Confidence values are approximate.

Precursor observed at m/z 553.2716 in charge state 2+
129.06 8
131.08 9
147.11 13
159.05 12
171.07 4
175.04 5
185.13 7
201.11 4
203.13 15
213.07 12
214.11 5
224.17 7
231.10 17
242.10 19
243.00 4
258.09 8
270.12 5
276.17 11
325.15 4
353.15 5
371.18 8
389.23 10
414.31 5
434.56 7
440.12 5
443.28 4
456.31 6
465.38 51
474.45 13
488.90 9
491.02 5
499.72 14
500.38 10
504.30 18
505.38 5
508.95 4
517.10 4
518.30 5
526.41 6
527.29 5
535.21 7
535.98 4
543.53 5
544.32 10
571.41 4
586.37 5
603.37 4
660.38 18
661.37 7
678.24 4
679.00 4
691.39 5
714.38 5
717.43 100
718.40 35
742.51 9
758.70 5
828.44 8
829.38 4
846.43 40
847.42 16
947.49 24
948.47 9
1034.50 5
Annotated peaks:
129.06,y(1)-H2O+
131.08,a(2)+
147.11,y(1)+
159.05,b(2)+
242.10,b(3)-H2O+
258.09,y(2)-H2O+
276.17,y(2)+
371.18,b(4)-H2O+
389.23,b(4)+ or y(3)+
465.38,y(9)-H2O++
474.45,y(9)++
504.30,y(4)+
505.38,y(4)+ 13C
544.32,precursor-H2O++
586.37,y(5)-NH3+
603.37,y(5)+
660.38,y(6)+
661.37,y(6)+ 13C
717.43,y(7)+
718.40,y(7)+ 13C
828.44,y(8)-H2O+
846.43,y(8)+
847.42,y(8)+ 13C
947.49,y(9)+
948.47,y(9)+ 13C
1034.50,y(10)+
Proposed peptides:
- ASTEGGVDIEK (99%)
Calculated mass: 1104.5299 Da
Error: -1.1 ppm
Share of listed intensity explained: 66%
Bond coverage: 9 of 10
Specificity: one end was not made by the enzyme
Residues whose order the peaks leave open: D8-I9

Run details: The proteins underwent trypsin digestion. Tandem mass spectra were obtained on Orbitrap Fusion by means of HCD fragmentation. The fragment scans are low resolution (about ±0.5 m/z).